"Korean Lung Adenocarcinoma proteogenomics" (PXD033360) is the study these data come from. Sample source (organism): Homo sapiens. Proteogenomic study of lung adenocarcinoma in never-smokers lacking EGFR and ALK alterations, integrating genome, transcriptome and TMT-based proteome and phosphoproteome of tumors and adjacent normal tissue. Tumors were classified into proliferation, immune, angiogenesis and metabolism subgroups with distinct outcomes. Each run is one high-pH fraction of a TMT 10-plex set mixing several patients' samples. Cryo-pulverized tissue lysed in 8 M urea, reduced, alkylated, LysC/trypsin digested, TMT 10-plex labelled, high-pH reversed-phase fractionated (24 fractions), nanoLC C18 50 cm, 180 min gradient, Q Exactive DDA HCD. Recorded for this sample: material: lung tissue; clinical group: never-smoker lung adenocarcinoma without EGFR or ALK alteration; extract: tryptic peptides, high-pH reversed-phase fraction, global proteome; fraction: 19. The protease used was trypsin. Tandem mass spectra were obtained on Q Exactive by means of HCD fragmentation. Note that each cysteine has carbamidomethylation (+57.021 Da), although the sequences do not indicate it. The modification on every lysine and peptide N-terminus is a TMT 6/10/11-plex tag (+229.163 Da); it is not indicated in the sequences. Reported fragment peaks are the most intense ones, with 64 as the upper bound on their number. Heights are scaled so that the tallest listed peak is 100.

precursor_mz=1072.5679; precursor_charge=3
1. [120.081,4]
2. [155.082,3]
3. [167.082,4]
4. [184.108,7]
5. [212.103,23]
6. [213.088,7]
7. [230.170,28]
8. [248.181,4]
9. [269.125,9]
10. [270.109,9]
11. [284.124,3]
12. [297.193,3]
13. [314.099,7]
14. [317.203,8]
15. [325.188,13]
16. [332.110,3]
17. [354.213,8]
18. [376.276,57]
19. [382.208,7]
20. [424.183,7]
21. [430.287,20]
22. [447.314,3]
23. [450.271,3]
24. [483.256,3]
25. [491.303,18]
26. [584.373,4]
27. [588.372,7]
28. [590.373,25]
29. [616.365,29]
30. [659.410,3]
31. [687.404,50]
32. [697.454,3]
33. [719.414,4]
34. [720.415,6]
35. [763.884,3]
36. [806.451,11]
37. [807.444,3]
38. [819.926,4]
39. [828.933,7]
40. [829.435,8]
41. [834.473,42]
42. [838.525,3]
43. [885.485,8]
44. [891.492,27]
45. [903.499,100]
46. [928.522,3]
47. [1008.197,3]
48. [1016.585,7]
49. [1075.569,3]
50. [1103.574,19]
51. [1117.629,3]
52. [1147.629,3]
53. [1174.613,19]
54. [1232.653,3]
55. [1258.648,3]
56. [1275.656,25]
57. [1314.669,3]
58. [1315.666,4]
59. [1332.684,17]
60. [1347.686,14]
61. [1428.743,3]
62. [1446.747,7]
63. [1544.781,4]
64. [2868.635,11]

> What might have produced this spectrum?
SIWAFGPDATGPNILVDDTLPSEVDK
Confidence: 0.99
Also possible: none found

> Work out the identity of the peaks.
imm F 120.081 | internal GP 155.082 | internal PN-CO 184.108 | internal PN 212.103 | internal PD 213.088 | intact tag 230.170 | internal GPN 269.125 | internal GPD 270.109 | internal PDA 284.124 | internal DDT-H2O 314.099 | b1 317.203 | internal PNI 325.188 | internal DDT 332.110 | y1 376.276 | internal GPNI 382.208 | b2 430.287 | y2 491.303 | a3 588.372 | y3 590.373 | b3 616.365 | a4 659.410 | b4 687.404 | y4 719.414 | y5 806.451 | b5 834.473 | y6-H2O 885.485 | b6 891.492 | y6 903.499 | y7 1016.585 | b8 1103.574 | y8 1117.629 | b9 1174.613 | y9 1232.653 | b10 1275.656 | b11-H2O 1314.669 | b11-H2O isotope 1315.666 | b11 1332.684 | y10 1347.686 | y11-H2O 1428.743 | y11 1446.747

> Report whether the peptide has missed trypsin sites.
None present.